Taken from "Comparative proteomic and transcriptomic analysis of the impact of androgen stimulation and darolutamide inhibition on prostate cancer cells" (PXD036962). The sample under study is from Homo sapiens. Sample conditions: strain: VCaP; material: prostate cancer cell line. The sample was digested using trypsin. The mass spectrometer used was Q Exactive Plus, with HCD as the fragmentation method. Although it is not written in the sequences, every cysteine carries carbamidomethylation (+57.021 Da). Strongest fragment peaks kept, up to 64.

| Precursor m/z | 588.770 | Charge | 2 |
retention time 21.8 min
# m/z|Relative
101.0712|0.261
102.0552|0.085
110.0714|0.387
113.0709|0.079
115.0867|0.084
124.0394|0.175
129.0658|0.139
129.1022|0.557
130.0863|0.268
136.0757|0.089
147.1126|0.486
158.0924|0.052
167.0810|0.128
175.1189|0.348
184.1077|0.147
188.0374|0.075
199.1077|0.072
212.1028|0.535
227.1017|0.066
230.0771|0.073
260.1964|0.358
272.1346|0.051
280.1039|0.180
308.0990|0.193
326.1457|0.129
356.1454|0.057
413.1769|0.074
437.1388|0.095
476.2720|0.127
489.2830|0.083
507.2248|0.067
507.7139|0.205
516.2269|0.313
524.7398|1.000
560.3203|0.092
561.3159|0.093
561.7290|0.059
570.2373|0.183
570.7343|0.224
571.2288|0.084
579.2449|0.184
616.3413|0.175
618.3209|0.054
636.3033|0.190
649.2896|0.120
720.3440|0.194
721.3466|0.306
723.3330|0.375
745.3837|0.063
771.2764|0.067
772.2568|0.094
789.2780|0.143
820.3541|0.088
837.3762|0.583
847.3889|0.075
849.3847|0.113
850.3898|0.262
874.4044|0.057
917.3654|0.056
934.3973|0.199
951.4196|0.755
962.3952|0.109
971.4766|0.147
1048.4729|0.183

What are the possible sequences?
1) GAPNNSCSEIK (firm, 99%)

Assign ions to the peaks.
147.1126 y1; 260.1964 y2; 476.2720 y4; 636.3033 y5; 723.3330 y6; 837.3762 y7; 951.4196 y8; 1048.4729 y9; 524.7398 y9++; 129.0658 b2; 129.1022 y1-H2O; 130.0863 y1-NH3; 820.3541 y7-NH3; 934.3973 y8-NH3; 516.2269 y9-NH3++; 771.2764 b8-NH3; 101.0712 a2; 184.1077 internal-PN-CO; 212.1028 internal-PN; 326.1457 internal-PNN; 413.1769 internal-PNNS; 102.0552 imm E

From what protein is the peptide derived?
Ubiquitin-protein ligase E3A (UBE3A, Q05086), residues 102 to 112.

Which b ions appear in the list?
b2.